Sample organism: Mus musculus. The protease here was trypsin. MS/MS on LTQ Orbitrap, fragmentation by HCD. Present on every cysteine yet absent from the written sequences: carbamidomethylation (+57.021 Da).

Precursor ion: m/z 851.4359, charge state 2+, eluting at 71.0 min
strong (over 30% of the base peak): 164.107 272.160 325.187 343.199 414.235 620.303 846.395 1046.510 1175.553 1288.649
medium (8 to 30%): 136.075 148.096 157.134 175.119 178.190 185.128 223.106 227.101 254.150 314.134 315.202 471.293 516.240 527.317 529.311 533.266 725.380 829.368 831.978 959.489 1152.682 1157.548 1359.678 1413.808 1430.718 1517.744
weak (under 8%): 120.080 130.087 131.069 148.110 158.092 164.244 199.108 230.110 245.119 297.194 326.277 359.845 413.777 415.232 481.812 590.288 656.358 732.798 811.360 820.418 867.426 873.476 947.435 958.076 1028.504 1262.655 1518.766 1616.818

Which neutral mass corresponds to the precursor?
The neutral mass is 1700.857 Da, from (m/z − 1.00728) × 2.

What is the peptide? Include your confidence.
1. (me2)-GVSAALESLPESPSSSR (confidence 90%)

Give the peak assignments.
157.134 -> a2 | 158.092 -> y1-NH3 | 175.119 -> y1 | 185.128 -> b2 | 199.108 -> internal-PE-CO | 227.101 -> internal-PE | 254.150 -> b3-H2O | 272.160 -> b3 | 314.134 -> internal-PES | 315.202 -> a4 | 325.187 -> b4-H2O | 343.199 -> b4 | 414.235 -> b5 | 516.240 -> y5-NH3 | 527.317 -> b6 | 533.266 -> y5 | 620.303 -> y6 | 656.358 -> b7 | 725.380 -> b8-H2O | 829.368 -> y8-NH3 | 846.395 -> y8 | 959.489 -> y9 | 1028.504 -> y10-H2O | 1046.510 -> y10 | 1157.548 -> y11-H2O | 1175.553 -> y11 | 1288.649 -> y12 | 1359.678 -> y13 | 1430.718 -> y14 | 1517.744 -> y15 | 1616.818 -> y16

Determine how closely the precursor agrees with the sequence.
The calculated m/z equals 851.4363; accordingly, the error equals -0.5 ppm.

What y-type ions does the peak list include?
y1, y5, y6, y8, y9, y10, y11, y12, y13, y14, y15 and y16.

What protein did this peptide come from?
Isoform 2 of Protein HEG homolog 1 (Heg1, E9Q7X6-2), residues 78 to 94; the same sequence is also encoded elsewhere (other genes: 3).

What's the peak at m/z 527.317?
m/z 527.317 = b6; the first 6 residues (GVSAAL), charge 1+.